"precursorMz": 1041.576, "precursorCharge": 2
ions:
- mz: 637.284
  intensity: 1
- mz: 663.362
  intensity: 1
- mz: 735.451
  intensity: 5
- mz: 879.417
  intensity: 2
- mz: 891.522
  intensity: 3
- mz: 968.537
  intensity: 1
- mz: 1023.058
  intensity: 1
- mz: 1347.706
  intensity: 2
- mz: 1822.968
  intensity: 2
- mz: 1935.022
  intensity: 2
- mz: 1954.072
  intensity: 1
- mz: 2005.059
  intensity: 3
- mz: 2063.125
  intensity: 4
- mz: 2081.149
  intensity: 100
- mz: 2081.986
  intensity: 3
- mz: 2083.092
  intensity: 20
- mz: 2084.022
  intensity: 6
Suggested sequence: YHHQAEILEIIPQHILK
Conf.: more likely than not
Next best: YHHQAEIIEIIPQHILK (less likely)
Observed mass: 2081.137 Da
Fragment ions (best match):
mz,ion
735.451,y(6)
891.522,y(15)^2
637.284,b(5)
879.417,b(7) +EI
1347.706,b(11)
1822.968,b(15)
968.537,b(16)^2 +L

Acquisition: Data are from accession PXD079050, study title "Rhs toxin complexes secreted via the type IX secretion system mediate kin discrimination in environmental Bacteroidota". Sample source (organism): Chryseobacterium nematophagum. Conditions of this sample: material: culture supernatant (secreted proteins); genotype: wild type; time: overnight culture; extract: TCA precipitation. Digest: trypsin. Spectra were acquired on timsTOF HT.